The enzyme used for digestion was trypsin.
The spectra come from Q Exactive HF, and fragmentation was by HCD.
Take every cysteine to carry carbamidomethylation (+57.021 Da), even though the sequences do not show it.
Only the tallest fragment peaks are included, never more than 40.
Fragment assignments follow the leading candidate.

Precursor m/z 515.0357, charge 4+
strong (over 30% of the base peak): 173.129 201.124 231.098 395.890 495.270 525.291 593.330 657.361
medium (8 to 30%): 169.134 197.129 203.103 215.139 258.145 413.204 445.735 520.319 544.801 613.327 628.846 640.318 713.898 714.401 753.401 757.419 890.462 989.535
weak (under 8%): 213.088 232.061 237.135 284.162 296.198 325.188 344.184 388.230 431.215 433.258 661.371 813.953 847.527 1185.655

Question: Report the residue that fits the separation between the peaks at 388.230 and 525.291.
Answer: The distance between the peaks is 137.061, which fits the residue mass of histidine (H), 137.059.

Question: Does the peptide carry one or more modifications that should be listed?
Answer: No, there is none to report.

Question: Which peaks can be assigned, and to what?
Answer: [(388.230, "y4"), (525.291, "y5 +H"), (640.318, "y6 +D"), (753.401, "y7 +I"), (890.462, "y8 +H"), (445.735, "y8(2+)"), (989.535, "y9 +V"), (495.270, "y9(2+)"), (544.801, "y10(2+) +V"), (1185.655, "y11 +P"), (593.330, "y11(2+)"), (395.890, "y11(3+)"), (628.846, "y12(2+) +A"), (657.361, "y13(2+) +G"), (713.898, "y14(2+) +I"), (757.419, "y15(2+) +S"), (813.953, "y16(2+) +L"), (201.124, "b2 +SL"), (431.215, "b4 +TE"), (284.162, "b3-18"), (413.204, "b4-18"), (613.327, "b6-18"), (173.129, "a2"), (169.134, "int PV-28"), (197.129, "int PV"), (203.103, "int TE-28"), (213.088, "int TE-18"), (215.139, "int LT"), (231.098, "int TE"), (237.135, "int VH"), (258.145, "int SIG"), (296.198, "int PVV"), (325.188, "int GAPV"), (344.184, "int LTE"), (433.258, "int PVVH"), (661.371, "int PVVHID"), (714.401, "y14(2+)+i")]

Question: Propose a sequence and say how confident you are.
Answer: SLTELSIGAPVVHIDHGVGR
Probability correct: 0.99
Lower-ranked matches: none in contention

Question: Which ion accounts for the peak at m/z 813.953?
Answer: You are looking at y16(2+) at m/z 813.953, which corresponds to the last 16 residues (LSIGAPVVHIDHGVGR), charge 2+.

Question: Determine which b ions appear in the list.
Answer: b2 and b4.

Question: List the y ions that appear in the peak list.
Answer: y4, y5, y6, y7, y8, y9, y10, y11, y12, y13, y14, y15 and y16.

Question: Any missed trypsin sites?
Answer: No.